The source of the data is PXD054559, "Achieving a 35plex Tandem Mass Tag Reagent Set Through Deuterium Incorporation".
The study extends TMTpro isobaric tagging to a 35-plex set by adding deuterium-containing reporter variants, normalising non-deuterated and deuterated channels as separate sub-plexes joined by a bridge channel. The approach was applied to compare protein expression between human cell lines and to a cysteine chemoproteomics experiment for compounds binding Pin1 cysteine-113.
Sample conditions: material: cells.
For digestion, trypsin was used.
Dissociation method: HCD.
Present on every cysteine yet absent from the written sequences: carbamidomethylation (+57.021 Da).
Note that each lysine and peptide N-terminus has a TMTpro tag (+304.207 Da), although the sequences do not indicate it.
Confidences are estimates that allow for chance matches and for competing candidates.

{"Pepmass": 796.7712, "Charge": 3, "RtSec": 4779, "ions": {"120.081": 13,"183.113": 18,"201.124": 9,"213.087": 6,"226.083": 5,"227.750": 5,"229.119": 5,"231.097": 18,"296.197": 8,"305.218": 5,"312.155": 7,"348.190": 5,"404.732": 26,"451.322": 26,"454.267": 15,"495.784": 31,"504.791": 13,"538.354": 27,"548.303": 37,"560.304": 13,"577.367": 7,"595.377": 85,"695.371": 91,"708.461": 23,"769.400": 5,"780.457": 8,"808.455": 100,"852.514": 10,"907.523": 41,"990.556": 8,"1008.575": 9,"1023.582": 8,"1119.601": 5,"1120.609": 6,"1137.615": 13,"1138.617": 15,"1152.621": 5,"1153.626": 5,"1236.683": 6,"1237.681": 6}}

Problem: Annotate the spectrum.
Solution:
120.08	Imm-F
183.11	internal-VT-H2O
201.12	internal-VT
213.09	internal-TE-H2O
229.12	internal-EV
231.10	internal-TE
305.22	cleaved tag
451.32	y1
538.35	y2
548.30	b3
577.37	y3-H2O
595.38	y3
695.37	b4
708.46	y4
780.46	a5
808.46	b5
852.51	y6
907.52	b6
990.56	b7-H2O
1008.58	b7
1023.58	y8
1119.60	b8-H2O
1120.61	b8-H2O+i
1137.62	b8
1138.62	b8+i
1152.62	y9
1153.63	y9+i
1236.68	b9
1237.68	b9+i

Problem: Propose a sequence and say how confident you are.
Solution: GADFLVTEVENGGSLGSK [high, 99%]

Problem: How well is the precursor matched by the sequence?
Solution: Error +3.7 ppm vs. calculated m/z 796.7683.

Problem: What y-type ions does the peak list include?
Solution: y1, y2, y3, y4, y6, y8 and y9.